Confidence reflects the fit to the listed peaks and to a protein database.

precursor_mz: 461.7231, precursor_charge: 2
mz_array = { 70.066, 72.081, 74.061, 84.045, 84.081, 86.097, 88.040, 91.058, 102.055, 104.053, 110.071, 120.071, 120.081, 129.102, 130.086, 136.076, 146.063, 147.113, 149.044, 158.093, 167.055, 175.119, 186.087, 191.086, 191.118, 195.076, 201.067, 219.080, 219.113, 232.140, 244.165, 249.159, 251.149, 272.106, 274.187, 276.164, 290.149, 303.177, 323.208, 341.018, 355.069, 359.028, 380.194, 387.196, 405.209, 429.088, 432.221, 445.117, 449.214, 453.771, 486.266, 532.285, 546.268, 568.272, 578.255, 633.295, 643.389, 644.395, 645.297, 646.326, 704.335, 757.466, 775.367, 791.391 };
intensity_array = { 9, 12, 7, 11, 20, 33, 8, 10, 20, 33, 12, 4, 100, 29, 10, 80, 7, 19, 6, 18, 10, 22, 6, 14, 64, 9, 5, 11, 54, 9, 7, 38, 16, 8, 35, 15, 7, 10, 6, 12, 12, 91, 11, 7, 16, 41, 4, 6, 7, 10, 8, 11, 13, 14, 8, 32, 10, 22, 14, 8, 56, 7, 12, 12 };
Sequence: FAASNEAGR
Confidence: 99%
Mods: none
Elemental formula: C38H59N13O14
Theoretical neutral mass: 921.4304 Da
Precursor mass error: +1.3 ppm
Explained intensity: 35%
Measured neutral mass: 921.432 Da
Assigned peaks:
84.045: imm(E-H2O)
102.055: imm(E)
120.081: imm(F)
158.093: y1-NH3
175.119: y1
191.118: a2
219.113: b2
232.140: y2
290.149: b3
303.177: y3
432.221: y4
546.268: y5
633.295: y6
704.335: y7
775.367: y8

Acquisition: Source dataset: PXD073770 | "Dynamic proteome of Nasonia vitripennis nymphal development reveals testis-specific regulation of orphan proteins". The sample comes from Nasonia vitripennis. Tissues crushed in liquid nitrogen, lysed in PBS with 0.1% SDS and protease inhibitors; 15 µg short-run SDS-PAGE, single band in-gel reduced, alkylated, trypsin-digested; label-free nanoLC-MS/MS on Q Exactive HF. Proteolysis: trypsin. The experiment used Q Exactive HF as its mass spectrometer.